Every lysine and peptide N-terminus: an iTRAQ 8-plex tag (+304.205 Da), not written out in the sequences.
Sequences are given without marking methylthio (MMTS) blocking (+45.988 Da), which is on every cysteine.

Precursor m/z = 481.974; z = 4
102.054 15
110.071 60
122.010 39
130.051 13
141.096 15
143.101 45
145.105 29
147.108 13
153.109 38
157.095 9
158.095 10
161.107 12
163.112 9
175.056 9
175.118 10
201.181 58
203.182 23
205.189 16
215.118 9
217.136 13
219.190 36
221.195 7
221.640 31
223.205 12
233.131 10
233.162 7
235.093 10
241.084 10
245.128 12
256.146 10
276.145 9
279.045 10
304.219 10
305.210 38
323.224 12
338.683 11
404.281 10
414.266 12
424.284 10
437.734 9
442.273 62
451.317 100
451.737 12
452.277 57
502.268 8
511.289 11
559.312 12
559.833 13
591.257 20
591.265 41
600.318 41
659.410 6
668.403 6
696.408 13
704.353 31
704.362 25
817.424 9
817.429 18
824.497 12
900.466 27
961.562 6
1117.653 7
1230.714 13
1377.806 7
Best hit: HCLLTCEECK (confidence 0.99)
PTMs: only the fixed ones; Calculated monoisotopic mass: 1923.8669 Da; Backbone bonds with an ion: 6 of 9; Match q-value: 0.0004; Species: Homo sapiens
Fragment matches:
  451.317 y1
  600.318 y2
  442.273 b1
  221.640 b1²⁺
  591.265 b2
  704.353 b3
  817.429 b4
  900.466 b5-H2O
  102.054 immonium E
  110.071 immonium H

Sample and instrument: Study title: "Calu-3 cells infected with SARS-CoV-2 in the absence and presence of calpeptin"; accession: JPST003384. The origin of the sample is Homo sapiens. Recorded for this sample: strain: Calu-3; material: cells. Cleavage enzyme: trypsin. Instrument of acquisition: TripleTOF 5600.